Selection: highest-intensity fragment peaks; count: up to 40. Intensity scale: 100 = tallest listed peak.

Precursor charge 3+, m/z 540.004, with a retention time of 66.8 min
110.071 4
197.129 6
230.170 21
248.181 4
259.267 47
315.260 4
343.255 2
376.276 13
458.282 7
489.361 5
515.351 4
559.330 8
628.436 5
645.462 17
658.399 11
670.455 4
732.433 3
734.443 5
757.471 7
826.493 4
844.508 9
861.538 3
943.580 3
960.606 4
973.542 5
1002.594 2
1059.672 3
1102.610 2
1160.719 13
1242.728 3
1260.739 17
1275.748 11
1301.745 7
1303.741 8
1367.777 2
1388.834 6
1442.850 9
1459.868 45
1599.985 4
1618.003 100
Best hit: (tmt)-IDTVVSELRK(tmt)
Confidence: near certain, 99%
Modifications: a TMT 6/10/11-plex tag on the N-terminus and a TMT 6/10/11-plex tag on K10 | Formula: C66[13C]8H130N16[15N]2O21 | Intensity explained: 57% | Bond coverage: 7 of 9 | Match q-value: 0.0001 | From protein: 3-phosphoshikimate 1-carboxyvinyltransferase (aroA, P20691) | Residues: 344-353 | Measured neutral mass: 1616.990 Da | Stretches of unproven order: S6-E7, L8-R9
Peak assignments:
110.071 4 n/a
197.129 6 n/a
230.170 21 tag ion
248.181 4 n/a
259.267 47 n/a
315.260 4 a1
343.255 2 b1
376.276 13 y1
458.282 7 b2
489.361 5 n/a
515.351 4 y2-NH3
559.330 8 b3
628.436 5 y3-NH3
645.462 17 y3
658.399 11 b4
670.455 4 n/a
732.433 3 n/a
734.443 5 n/a
757.471 7 b5
826.493 4 b6-H2O
844.508 9 n/a
861.538 3 y5
943.580 3 y6-NH3
960.606 4 y6
973.542 5 b7
1002.594 2 n/a
1059.672 3 y7
1102.610 2 n/a
1160.719 13 y8
1242.728 3 b9
1260.739 17 n/a
1275.748 11 y9
1301.745 7 n/a
1303.741 8 n/a
1367.777 2 n/a
1388.834 6 n/a
1442.850 9 n/a
1459.868 45 n/a
1599.985 4 n/a
1618.003 100 precursor

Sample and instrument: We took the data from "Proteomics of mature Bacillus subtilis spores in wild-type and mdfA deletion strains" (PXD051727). organism=Bacillus subtilis PY79. The sample: strain: PY79; material: mature spores; extract: high pH reversed-phase peptide fraction; fraction: 6. Protein digestion was performed with trypsin. The mass spectrometer used for acquisition was Orbitrap Fusion.